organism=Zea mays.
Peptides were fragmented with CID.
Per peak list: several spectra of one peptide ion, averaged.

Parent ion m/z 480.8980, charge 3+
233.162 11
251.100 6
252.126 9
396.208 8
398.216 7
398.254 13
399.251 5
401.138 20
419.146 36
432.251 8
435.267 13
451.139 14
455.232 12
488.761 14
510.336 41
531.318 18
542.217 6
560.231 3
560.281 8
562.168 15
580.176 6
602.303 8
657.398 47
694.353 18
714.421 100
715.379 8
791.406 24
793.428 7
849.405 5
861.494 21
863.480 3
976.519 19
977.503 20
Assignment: EN(deam)GYDFGFLHIK
ID confidence: probable
Calculated monoisotopic mass: 1439.6721 Da
Share of listed intensity explained: 53%
Fragment matches: 510.336 = y4 | 657.398 = y5 | 714.421 = y6 | 861.494 = y7 | 976.519 = y8 | 488.761 = y8^2 | 580.176 = b5 | 562.168 = b5-H2O | 398.216 = int. FLH | 451.139 = int. N(deam)GYD | 455.232 = int. GFLH